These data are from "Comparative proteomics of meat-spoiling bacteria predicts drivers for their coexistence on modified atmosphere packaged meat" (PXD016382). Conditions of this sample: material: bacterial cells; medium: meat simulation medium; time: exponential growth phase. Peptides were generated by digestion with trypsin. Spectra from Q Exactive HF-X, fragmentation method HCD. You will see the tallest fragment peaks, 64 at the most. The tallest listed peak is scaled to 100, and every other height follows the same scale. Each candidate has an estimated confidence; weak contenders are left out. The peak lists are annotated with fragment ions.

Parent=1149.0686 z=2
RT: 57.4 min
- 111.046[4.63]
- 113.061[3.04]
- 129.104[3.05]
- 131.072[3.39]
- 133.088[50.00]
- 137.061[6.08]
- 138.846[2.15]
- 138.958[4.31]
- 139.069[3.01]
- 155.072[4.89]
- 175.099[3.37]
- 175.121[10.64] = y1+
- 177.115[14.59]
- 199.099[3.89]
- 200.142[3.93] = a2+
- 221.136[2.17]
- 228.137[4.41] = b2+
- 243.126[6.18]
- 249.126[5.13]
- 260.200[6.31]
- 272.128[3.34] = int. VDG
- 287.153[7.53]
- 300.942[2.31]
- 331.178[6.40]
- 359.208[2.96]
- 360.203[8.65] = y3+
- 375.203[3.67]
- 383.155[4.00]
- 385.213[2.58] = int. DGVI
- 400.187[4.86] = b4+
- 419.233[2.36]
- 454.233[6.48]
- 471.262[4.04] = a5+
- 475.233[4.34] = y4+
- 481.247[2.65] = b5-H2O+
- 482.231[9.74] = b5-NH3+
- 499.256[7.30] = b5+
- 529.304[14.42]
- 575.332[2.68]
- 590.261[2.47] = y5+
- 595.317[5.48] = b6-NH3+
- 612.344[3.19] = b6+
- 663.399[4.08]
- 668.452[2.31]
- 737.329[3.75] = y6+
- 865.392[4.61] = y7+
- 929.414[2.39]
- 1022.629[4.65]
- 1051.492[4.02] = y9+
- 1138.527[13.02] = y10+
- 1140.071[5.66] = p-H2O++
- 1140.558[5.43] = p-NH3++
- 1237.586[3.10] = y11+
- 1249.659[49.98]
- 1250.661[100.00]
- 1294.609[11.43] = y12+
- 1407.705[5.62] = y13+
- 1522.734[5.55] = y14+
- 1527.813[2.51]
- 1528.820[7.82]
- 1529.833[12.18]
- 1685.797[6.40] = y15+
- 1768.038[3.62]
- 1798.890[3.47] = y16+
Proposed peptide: QVDGVIYDLGVSSVQFDDGQR - 0.50; QVDGVLYDLGVSSVQFDDGQR - 0.50